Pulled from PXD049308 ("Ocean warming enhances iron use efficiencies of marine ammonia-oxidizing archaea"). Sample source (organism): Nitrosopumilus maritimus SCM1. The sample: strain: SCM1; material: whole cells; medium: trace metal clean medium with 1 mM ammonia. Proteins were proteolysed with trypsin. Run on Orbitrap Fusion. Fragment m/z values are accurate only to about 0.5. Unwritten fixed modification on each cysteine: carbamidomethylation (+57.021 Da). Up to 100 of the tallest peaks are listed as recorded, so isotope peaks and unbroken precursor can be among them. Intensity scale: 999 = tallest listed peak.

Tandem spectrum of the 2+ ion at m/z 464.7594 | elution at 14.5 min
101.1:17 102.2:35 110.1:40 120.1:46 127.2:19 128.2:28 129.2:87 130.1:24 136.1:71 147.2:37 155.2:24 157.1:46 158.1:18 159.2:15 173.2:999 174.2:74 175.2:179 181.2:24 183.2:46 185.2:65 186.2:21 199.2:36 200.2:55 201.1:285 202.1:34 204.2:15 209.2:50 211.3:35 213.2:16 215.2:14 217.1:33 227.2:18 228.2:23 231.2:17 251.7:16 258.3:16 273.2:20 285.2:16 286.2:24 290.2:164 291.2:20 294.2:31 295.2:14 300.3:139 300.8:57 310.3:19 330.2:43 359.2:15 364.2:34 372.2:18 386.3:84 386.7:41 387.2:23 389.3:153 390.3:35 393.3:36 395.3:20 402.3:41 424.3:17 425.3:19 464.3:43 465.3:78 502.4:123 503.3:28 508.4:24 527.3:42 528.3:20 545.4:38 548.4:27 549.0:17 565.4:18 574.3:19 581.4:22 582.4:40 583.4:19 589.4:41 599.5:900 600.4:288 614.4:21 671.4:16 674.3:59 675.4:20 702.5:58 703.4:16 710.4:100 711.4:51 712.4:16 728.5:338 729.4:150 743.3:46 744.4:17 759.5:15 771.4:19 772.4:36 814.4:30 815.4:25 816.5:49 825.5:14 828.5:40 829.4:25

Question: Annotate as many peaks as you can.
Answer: 175.2: y_1 +R, 290.2: y_2 +D, 389.3: y_3 +V, 502.4: y_4 +L, 599.5: y_5 +P, 300.3: y_5^2+, 728.5: y_6 +E, 201.1: b_2 +SI, 330.2: b_3 +E, 157.1: y_1-18, 273.2: y_2-17, 581.4: y_5-18, 582.4: y_5-17, 710.4: y_6-18, 183.2: b_2-18, 173.2: a_2, 390.3: y_3 M+1, 503.3: y_4 M+1, 583.4: y_5-17 M+1, 600.4: y_5 M+1, 729.4: y_6 M+1

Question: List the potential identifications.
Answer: SIEPLVDR
Assignment confidence: 99%
Other candidates: none

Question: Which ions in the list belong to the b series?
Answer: b2 and b3.

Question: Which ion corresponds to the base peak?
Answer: The identity of the m/z 173.2 peak is a_2: the first 2 residues (SI), charge 1+, minus CO.